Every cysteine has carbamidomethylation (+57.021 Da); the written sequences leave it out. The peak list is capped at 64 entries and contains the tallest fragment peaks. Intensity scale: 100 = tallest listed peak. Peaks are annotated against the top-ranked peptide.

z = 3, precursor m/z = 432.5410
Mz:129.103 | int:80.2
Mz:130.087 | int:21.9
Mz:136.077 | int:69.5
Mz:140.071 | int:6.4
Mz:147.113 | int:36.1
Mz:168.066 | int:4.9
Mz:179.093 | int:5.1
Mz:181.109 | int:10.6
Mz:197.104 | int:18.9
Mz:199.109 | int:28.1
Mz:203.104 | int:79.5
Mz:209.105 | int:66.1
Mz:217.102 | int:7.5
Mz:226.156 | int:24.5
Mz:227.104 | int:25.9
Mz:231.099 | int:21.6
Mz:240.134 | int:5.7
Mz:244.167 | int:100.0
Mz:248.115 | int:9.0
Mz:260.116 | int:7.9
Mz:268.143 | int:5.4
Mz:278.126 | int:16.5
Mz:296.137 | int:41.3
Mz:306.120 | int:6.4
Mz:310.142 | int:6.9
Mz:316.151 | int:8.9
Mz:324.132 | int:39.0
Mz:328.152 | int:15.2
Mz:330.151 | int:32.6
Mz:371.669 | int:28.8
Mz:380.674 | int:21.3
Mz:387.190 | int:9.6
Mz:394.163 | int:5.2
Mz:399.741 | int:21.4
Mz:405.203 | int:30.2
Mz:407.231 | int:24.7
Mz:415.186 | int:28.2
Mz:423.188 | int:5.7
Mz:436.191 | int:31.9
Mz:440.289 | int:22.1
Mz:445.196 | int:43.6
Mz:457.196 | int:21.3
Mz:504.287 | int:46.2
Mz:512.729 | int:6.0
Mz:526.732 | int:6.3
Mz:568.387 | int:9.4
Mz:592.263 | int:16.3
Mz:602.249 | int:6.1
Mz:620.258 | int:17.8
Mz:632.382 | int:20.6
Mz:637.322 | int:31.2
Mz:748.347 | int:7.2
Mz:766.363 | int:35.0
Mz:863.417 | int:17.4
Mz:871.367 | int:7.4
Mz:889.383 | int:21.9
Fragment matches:
| m/z | ion |
|---|---|
| 147.113 | y1 +K |
| 244.167 | y2 +P |
| 407.231 | y3 +Y |
| 637.322 | y5 +TE |
| 766.363 | y6 +E |
| 863.417 | y7 +P |
| 209.105 | b2 +HA |
| 296.137 | b3 +S |
| 217.102 | b4++ +H |
| 330.151 | b6++ +PE |
| 380.674 | b7++ +T |
| 889.383 | b8 +E |
| 445.196 | b8++ |
| 526.732 | b9++ +Y |
| 129.103 | y1-H2O |
| 130.087 | y1-NH3 |
| 226.156 | y2-H2O |
| 278.126 | b3-H2O |
| 415.186 | b4-H2O |
| 371.669 | b7-H2O++ |
| 871.367 | b8-H2O |
| 436.191 | b8-H2O++ |
| 181.109 | a2 |
| 268.143 | a3 |
| 199.109 | PE-CO internal |
| 203.104 | ET-CO internal |
| 227.104 | PE internal |
| 231.099 | ET internal |
| 310.142 | PET-H2O internal |
| 328.152 | PET internal |
| 394.163 | TEY internal |
| 457.196 | PETE internal |
| 620.258 | PETEY internal |
| 136.077 | imm Y |
Suggested sequence: HASHPETEYPK (0.99)
PTMs: none | Elemental formula: C57H82N16O19 | Calculated mass: 1294.5942 Da | Matched intensity: 77% | Cleavages seen: 9 of 10 | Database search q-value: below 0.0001 | Precursor neutral mass: 1294.601 Da

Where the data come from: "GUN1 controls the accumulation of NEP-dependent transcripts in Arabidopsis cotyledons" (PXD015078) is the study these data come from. organism=Arabidopsis thaliana. Conditions of this sample: strain: Col-0; genotype: wild type; material: seedlings (cotyledons); treatment: lincomycin; time: 6 days after sowing; extract: soluble protein fraction. Peptides were produced with trypsin as the protease. Measurements were performed with Q Exactive as the instrument.